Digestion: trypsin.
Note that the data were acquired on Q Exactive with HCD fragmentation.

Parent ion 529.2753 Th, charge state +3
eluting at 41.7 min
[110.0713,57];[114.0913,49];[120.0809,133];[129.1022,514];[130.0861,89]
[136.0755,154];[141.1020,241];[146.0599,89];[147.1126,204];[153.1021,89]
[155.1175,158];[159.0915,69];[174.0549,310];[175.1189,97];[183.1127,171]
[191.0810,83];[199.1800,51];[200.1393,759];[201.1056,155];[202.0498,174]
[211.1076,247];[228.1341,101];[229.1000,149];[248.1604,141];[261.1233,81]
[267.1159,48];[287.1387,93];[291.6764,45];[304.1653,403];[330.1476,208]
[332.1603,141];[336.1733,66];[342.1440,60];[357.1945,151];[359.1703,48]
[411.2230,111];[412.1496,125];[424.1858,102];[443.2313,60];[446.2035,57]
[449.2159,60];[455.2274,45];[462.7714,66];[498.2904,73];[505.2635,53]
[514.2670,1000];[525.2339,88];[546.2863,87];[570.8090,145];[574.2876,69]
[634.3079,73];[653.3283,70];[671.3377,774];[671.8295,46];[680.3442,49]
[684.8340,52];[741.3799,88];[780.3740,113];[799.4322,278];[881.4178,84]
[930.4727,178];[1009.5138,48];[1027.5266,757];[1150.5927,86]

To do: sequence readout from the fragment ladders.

For the precursor at m/z 529.2753 in charge state 3+, the neutral mass is 1584.804 Da.

Beginning at water plus a proton (19.018), read the y ions from the C-terminus:
y1 147.1126: +128.0948 = K
y2 248.1604: +101.0478 = T
y3 411.2230: +163.0626 = Y
y4 574.2876: +163.0646 = Y
y5 671.3377: +97.0501 = P
y6 799.4322: +128.0945 = K
y7 930.4727: +131.0405 = M
y8 1027.5266: +97.0539 = P
Gap from the last y ion to MH+: 558.28 = residues left unassigned

From a start of one proton (1.007), the b ions read from the N-terminal end:
b2 228.1341: +227.1268 = a gap that could be A + R, or L/I + N, or Q + V
b? 446.2035: +218.0694 = a gap that could be A + M(+15.99), or M + S

b 446.2035 plus y 1027.5266 differs from the neutral mass plus two protons by 113.09 = L/I

Partial sequence: {227.1268}{218.0694}LPMKPYYTK. L is written for L/I.

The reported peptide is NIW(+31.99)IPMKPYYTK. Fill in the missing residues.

227.1268 = NI (calculated 227.127)
218.0694 = W(+31.99) (calculated 218.069)
Whole peptide: calculated 1584.801 Da, measured 1584.804.

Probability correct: 90%
Annotated peaks: 129.10 y1-H2O, 130.09 y1-NH3, 136.08 imm(Y), 147.11 y1, 159.09 imm(W), 200.14 a2, 201.11 int PM-CO, 211.11 b2-NH3, 228.13 b2, 229.10 int PM, 248.16 y2, 261.12 int PY, 304.17 int IW(+31.99)-CO, 332.16 int IW(+31.99), 336.17 y5²⁺, 357.19 int PMK, 411.22 y3, 424.19 int PYY, 446.20 b3, 505.26 y8-H2O²⁺, 514.27 y8²⁺, 525.23 int PYYT, 570.81 y9²⁺, 574.29 y4, 653.33 y5-H2O, 671.34 y5, 780.37 int PMKPYY, 799.43 y6, 930.47 y7, 1009.51 y8-H2O, 1027.53 y8